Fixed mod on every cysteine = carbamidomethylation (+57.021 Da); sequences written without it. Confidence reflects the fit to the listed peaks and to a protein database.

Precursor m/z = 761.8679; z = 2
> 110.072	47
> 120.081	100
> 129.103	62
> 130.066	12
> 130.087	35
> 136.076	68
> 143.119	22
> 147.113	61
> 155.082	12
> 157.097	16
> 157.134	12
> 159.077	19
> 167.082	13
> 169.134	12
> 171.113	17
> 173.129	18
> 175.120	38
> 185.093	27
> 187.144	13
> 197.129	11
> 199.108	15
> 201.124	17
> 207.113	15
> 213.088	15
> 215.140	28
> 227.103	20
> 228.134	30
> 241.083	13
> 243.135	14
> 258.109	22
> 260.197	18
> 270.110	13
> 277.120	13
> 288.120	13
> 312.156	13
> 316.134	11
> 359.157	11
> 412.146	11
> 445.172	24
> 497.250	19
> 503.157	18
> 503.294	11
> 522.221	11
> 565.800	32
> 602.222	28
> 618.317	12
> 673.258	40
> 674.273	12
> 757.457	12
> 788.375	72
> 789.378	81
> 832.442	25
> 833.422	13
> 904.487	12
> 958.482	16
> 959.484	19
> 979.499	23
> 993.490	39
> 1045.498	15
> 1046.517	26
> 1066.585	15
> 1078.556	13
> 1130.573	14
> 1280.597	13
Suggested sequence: PSMEVFSYHQGLK
Est. probability: 0.90
Mods: none; Calculated mass: 1521.7286 Da; Precursor mass error: -4.8 ppm; Cleavages seen: 7 of 12; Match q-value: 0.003; Organism: Homo sapiens; Neutral mass: 1521.721 Da; Order not shown by the fragments: P1-S2, S7-G11
Interpreted peaks: 147.113 = y1; 260.197 = y2; 832.442 = y7; 979.499 = y8; 1078.556 = y9; 185.093 = b2; 316.134 = b3; 445.172 = b4; 129.103 = y1-H2O; 130.087 = y1-NH3; 167.082 = b2-H2O; 157.097 = a2; 110.072 = imm H; 120.081 = imm F; 136.076 = imm Y

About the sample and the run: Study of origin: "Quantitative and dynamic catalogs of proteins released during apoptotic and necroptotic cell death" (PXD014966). The biological material was derived from Homo sapiens. Sample conditions: time: 7 h; method: label-free. Enzyme used for proteolysis: trypsin. The fragmentation method was HCD.